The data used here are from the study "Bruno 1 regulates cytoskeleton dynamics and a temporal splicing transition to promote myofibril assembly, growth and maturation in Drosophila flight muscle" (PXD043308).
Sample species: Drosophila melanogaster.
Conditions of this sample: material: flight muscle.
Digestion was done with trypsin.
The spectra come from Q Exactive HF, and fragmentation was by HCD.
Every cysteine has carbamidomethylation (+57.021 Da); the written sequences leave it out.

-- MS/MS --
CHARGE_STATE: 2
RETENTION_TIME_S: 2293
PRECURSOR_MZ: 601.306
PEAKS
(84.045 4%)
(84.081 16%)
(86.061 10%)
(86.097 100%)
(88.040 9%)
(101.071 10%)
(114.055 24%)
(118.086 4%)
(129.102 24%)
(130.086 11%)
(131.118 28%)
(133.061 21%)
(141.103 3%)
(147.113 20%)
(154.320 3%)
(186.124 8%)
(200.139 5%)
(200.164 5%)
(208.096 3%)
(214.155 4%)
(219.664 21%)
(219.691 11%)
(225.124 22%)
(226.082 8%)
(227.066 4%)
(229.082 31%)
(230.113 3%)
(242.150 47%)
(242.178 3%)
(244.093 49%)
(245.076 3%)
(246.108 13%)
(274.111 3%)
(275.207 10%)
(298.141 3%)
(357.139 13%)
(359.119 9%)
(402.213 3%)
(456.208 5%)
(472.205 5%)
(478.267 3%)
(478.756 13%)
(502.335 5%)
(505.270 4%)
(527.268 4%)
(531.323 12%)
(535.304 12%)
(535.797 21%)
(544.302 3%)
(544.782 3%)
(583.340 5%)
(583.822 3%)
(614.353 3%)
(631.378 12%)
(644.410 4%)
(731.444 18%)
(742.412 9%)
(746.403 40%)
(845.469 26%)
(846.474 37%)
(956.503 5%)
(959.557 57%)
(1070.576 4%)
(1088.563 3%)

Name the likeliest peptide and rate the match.
(+42.01)-ADQVDENLKK (0.99)

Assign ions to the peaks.
- 147.113: y1 +K
- 275.207: y2 +K
- 502.335: y4 +NL
- 631.378: y5 +E
- 746.403: y6 +D
- 845.469: y7 +V
- 1088.563: y9 +DQ
- 544.782: y9^2
- 114.055: b1 +(+42.01)-A
- 229.082: b2 +D
- 357.139: b3 +Q
- 456.208: b4 +V
- 129.102: y1-H2O
- 130.086: y1-NH3
- 614.353: y5-NH3
- 956.503: y8-NH3
- 478.267: y8-H2O^2
- 478.756: y8-NH3^2
- 86.061: a1
- 359.119: int. DEN
- 472.205: int. QVDE
- 84.045: immonium E-H2O
- 84.081: immonium K-NH3
- 86.097: immonium L/I
- 88.040: immonium D
- 101.071: immonium Q

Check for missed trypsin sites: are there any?
The count is 1, after K9.

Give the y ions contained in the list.
y1, y2, y4, y5, y6, y7 and y9.